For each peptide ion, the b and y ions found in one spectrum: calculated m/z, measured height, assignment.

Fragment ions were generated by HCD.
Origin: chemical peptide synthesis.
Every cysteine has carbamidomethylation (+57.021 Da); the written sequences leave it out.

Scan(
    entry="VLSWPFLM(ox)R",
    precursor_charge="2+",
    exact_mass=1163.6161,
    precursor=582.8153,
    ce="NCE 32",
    mz_array=np.array([175.119,213.160,300.192,322.154,340.183,433.223,435.238,486.271,582.307,679.360,865.439,952.471,1065.555]),
    intensity_array=np.array([5,34,17,2,25,5,4,1,8,100,11,42,3]),
    label=["y1","b2","b3","y2","y5 2+","y6 2+","y3","b4","y4","y5","y6","y7","y8"]
)

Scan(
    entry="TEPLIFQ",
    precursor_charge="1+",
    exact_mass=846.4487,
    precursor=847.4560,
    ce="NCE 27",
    mz_array=np.array([147.076,231.098,294.145,328.150,407.229,441.234,554.318,617.366,701.387]),
    intensity_array=np.array([17,9,34,15,11,52,44,100,17]),
    label=["y1","b2","y2","b3","y3","b4","b5","y5","b6"]
)

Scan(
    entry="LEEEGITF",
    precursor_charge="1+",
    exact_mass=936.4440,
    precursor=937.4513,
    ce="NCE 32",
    mz_array=np.array([166.086,243.134,267.134,372.177,501.219,558.241,671.325,772.372]),
    intensity_array=np.array([5,100,59,67,17,67,12,7]),
    label=["y1","b2","y2","b3","b4","b5","b6","b7"]
)

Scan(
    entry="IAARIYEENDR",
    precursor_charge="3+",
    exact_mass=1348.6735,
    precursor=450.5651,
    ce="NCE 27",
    mz_array=np.array([175.119,185.128,404.189,533.231,583.283,618.802,662.274,825.337,938.421]),
    intensity_array=np.array([4,3,2,4,40,100,3,2,1]),
    label=["y1","b2","y3","y4","y9 2+","y10 2+","y5","y6","y7"]
)

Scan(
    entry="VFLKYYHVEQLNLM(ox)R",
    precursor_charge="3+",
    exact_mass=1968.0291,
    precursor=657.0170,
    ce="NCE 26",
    mz_array=np.array([175.119,247.144,322.154,360.228,395.716,435.238,476.258,509.771,525.792,549.281,578.301,590.313,654.343,659.832,662.365,710.885,741.364,767.906,790.424,805.411,814.450,824.448,861.953,919.467,935.488,951.509,1018.535,1155.594]),
    intensity_array=np.array([6,61,2,10,2,2,48,3,17,22,16,28,21,9,18,5,37,5,28,66,7,4,100,46,22,20,14,3]),
    label=["y1","b2","y2","b3","y6 2+","y3","b7 2+","y8 2+","b8 2+","y4","y9 2+","b9 2+","b10 2+","y10 2+","y5","b11 2+","y11 2+","b12 2+","y6","y12 2+","b6","b13 2+","y13 2+","y7","y14 2+","b7","y8","y9"]
)

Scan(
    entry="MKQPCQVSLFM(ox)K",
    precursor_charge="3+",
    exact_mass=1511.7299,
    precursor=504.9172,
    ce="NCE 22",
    mz_array=np.array([147.113,260.143,294.148,321.170,323.146,370.704,387.175,388.201,434.733,436.710,441.217,480.225,514.749,536.768,554.301,563.275,627.305,641.333,645.285,691.352,740.401,773.343,868.460,872.412,1125.543]),
    intensity_array=np.array([4,13,6,7,9,6,28,11,4,35,20,9,4,4,20,26,15,100,9,89,30,13,7,4,2]),
    label=["y1","b2","y2","y5 2+","b5 2+","y6 2+","b6 2+","b3","y7 2+","b7 2+","y3","b8 2+","y8 2+","b9 2+","y4","y9 2+","y10 2+","y5","b5","y11 2+","y6","b6","y7","b7","y9"]
)

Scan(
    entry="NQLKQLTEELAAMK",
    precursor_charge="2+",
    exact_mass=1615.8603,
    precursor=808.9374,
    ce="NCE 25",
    mz_array=np.array([147.113,243.109,278.153,349.190,356.193,420.228,484.288,533.312,542.785,599.327,612.346,631.345,634.846,662.354,670.364,687.887,725.430,751.916,791.397,892.444,1005.529,1084.563,1133.587,1261.682,1268.684,1339.722,1374.766]),
    intensity_array=np.array([32,86,21,25,61,14,11,11,7,11,29,14,14,14,36,32,7,14,68,57,46,11,100,54,11,21,29]),
    label=["y1","b2","y2","y3","b3","y4","b4","y5","b9 2+","b10 2+","b5","y11 2+","b11 2+","y6","b12 2+","y12 2+","b6","y13 2+","y7","y8","y9","b9","y10","y11","b11","b12","y12"]
)

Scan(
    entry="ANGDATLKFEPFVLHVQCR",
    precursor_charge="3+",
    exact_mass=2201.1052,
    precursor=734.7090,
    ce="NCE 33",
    mz_array=np.array([175.119,186.087,243.109,335.150,350.171,358.136,406.713,429.173,456.248,463.208,529.782,530.221,562.277,572.785,578.308,642.830,643.305,646.320,695.854,699.336,716.364,752.396,771.400,780.411,812.420,836.953,887.477,911.488,918.468,922.996,980.509,1009.020,1014.504,1047.510,1058.556,1155.609,1284.652,1291.632,1390.700,1431.720,1503.784,1559.815]),
    intensity_array=np.array([8,17,5,7,45,9,17,3,7,34,1,2,64,5,39,3,6,5,2,100,17,1,3,28,68,8,6,21,6,4,2,11,1,14,9,44,10,7,2,11,3,2]),
    label=["y1","b2","b3","y2","y5 2+","b4","y6 2+","b5","y7 2+","y3","y8 2+","b6","y4","b11 2+","y9 2+","y10 2+","b7","b12 2+","b13 2+","y5","y11 2+","b14 2+","b8","y12 2+","y6","y13 2+","y14 2+","y7","b9","y15 2+","y16 2+","y17 2+","b18 2+","b10","y8","y9","y10","b12","b13","y11","b14","y12"]
)

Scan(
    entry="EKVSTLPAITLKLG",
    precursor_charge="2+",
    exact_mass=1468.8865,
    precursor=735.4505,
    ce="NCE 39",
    mz_array=np.array([189.123,258.145,317.218,357.213,430.302,444.245,531.350,545.293,577.345,644.434,658.377,812.524,826.467,925.608,939.551,1040.599,1113.688,1212.756]),
    intensity_array=np.array([11,64,66,100,14,11,16,5,5,5,18,23,14,5,7,5,7,5]),
    label=["y2","b2","y3","b3","y4","b4","y5","b5","b11 2+","y6","b6","y8","b8","y9","b9","b10","y11","y12"]
)

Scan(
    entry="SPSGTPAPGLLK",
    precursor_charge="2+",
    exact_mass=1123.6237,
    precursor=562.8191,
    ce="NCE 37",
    mz_array=np.array([147.113,185.092,260.197,272.124,329.146,348.226,373.281,430.193,430.302,519.303,527.355,598.283,598.392,695.445,752.357,796.493,853.514,865.441,940.546]),
    intensity_array=np.array([13,40,13,9,5,6,4,5,3,5,100,1,10,61,2,6,14,1,26]),
    label=["y1","b2","y2","b3","b4","y7 2+","y3","b5","y4","y11 2+","y5","b7","y6","y7","b9","y8","y9","b10","y10"]
)